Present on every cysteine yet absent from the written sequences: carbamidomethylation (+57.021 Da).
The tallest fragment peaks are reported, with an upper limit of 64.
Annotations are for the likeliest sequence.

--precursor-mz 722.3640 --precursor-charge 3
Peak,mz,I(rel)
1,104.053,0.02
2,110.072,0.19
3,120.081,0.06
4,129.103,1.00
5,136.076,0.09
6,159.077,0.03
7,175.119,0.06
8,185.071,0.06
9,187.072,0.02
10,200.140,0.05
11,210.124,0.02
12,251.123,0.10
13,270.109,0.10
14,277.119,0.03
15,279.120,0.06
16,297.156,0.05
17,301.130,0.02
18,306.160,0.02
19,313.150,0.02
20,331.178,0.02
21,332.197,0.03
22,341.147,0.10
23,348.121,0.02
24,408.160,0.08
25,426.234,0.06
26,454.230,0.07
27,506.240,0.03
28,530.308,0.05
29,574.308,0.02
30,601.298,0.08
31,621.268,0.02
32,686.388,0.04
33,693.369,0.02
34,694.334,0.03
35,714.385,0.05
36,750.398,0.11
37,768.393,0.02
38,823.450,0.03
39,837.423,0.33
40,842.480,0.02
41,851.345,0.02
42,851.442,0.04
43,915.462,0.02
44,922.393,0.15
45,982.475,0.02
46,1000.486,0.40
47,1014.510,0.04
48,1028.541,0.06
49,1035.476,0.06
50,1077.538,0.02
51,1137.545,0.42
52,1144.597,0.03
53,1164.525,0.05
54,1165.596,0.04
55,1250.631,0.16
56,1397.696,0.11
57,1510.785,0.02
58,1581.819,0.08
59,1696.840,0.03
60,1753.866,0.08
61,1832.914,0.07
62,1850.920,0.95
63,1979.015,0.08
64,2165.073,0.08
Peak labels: imm(H) (110.072) | imm(F) (120.081) | imm(Y) (136.076) | a2 (159.077) | y1 (175.119) | b2 (187.072) | internal AK (200.140) | internal PGD (270.109) | b3-H2O (297.156) | internal HY (301.130) | internal ALF (332.197) | internal PGDA (341.147) | internal PGDAL (454.230) | y5 (530.308) | internal PGDALF (601.298) | y6 (693.369) | b8 (768.393) | y8 (837.423) | b9 (915.462) | y9-H2O (982.475) | y9 (1000.486) | b10 (1028.541) | y10 (1137.545) | b11 (1165.596) | y11 (1250.631) | y12 (1397.696) | y13 (1510.785) | y14 (1581.819) | y15 (1696.840) | y16 (1753.866) | y17-H2O (1832.914) | y17 (1850.920) | y18 (1979.015) | prec (2165.073)
Best hit: DAKPGDALFLHYSGYGAQVR
Probability correct: 99%
PTMs: none | Calculated mass: 2164.0702 Da | Matched intensity: 64% | Bond coverage: 14 of 19 | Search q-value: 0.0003 | From protein: Metacaspase (Tb11.02.0730, Q386I9) | Protein positions: 154-173 | Taxon: Trypanosoma brucei | Neutral mass: 2164.070 Da | Order taken from the database: D1-A2, S13-G14, G16-V19

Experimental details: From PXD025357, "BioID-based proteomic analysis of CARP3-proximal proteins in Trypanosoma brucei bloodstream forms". The origin of the sample is Trypanosoma brucei. The sample: material: cells; time: bloodstream form. Enzyme used for proteolysis: trypsin. The mass spectrometer was Q Exactive. Note that fragments of known charge are reported as if singly charged.